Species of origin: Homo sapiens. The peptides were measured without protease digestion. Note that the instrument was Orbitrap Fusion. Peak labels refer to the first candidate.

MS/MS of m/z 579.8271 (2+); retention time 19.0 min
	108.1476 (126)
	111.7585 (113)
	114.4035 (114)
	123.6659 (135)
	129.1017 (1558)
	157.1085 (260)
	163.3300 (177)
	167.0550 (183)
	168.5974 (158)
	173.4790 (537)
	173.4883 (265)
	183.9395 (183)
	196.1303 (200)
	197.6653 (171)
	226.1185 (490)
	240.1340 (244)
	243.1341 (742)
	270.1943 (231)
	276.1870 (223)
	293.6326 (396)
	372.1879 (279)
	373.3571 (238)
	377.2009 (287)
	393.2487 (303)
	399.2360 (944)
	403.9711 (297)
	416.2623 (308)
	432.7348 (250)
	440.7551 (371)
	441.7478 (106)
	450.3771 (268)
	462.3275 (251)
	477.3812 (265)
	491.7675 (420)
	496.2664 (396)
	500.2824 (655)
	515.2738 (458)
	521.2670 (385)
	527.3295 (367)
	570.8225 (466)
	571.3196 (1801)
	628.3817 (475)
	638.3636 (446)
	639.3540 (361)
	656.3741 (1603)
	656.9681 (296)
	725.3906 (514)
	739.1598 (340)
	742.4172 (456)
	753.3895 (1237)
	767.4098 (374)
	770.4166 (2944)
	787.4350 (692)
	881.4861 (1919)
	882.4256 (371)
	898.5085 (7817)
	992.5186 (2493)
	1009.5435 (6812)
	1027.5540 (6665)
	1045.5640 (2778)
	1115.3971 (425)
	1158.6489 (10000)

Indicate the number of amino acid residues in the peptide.
9 residues long.

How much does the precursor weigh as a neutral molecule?
By the relation M = (m/z − 1.00728) × 2, M is 1157.640 Da.

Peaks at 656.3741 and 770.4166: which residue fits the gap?
Observed 114.0425, residue mass 114.0429, matched to asparagine (N).

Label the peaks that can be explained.
270.1943: b2 +RL
399.2360: b3 +E
527.3295: b4 +K
656.3741: b5 +E
770.4166: b6 +N
898.5085: b7 +K
1027.5540: b8 +E
243.1341: y2-H2O
742.4172: y6-H2O
638.3636: b5-H2O
753.3895: b6-NH3
377.2009: b6-NH3 2+
881.4861: b7-NH3
440.7551: b7-H2O 2+
1009.5435: b8-H2O
628.3817: a5
570.8225: p-H2O 2+
571.3196: p-NH3 2+
1158.6489: p
372.1879: int(KEN)
500.2824: int(KENK)

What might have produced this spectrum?
RLEKENKEL (firm)